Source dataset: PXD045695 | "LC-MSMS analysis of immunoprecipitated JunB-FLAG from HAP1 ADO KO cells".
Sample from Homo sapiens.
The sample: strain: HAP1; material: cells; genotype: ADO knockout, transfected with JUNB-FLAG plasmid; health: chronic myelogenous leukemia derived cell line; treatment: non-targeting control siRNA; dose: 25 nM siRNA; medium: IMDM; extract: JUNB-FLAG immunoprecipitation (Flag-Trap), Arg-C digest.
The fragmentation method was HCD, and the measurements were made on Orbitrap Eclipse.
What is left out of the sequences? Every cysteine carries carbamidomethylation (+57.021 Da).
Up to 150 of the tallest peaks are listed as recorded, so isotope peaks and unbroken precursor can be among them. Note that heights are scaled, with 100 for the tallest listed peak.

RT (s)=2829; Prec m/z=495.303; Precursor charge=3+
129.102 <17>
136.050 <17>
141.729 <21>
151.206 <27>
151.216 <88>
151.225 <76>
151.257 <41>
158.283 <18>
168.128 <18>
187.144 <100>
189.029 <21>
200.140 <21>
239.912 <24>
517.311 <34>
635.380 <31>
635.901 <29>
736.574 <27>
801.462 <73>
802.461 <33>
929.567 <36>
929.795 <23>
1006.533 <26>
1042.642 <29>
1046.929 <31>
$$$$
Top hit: TLNILKGNIQLTR (prob. 0.90)
PTMs: none | Chemical formula: C65H118N20O19 | Calculated mass: 1482.8882 Da | Explained intensity: 36% | Bond coverage: 4 of 12 | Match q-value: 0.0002 | Taxon: Homo sapiens | Observed mass: 1482.887 Da
Identified fragments: 187.144 -> a2; 517.311 -> y4; 801.462 -> y7; 802.461 -> y7 isotope; 929.567 -> y8; 1042.642 -> y9